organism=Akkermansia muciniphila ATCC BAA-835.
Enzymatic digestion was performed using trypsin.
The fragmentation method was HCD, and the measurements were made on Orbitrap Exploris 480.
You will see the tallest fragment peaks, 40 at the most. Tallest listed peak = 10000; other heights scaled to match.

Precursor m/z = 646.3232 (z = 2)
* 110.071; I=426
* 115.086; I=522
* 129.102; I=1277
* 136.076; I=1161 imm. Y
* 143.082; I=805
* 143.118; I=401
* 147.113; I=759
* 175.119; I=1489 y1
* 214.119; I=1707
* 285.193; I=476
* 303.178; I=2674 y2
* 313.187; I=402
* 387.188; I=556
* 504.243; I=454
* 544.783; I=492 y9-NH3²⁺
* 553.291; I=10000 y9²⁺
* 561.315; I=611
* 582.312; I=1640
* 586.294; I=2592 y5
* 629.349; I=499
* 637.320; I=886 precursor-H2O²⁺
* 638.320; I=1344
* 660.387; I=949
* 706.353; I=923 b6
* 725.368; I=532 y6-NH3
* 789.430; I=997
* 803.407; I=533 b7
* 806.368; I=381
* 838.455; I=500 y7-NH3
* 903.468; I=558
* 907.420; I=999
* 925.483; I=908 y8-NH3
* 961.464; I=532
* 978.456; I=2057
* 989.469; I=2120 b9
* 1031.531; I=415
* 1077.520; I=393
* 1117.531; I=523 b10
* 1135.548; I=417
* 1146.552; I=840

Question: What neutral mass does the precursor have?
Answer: By the relation M = (m/z − 1.00728) × 2, M is 1290.632 Da.

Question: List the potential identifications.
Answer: ADYSLRPGEQR
Confidence in the match: 0.99
Likely interfering peptide: AAAVATEQEMAAK, 2+, precursor 645.82. Ions: b2 143.08, y1 147.11, b3 214.12, b4 313.19, y7 806.37, y8 907.42, y9 978.46, y10 1077.52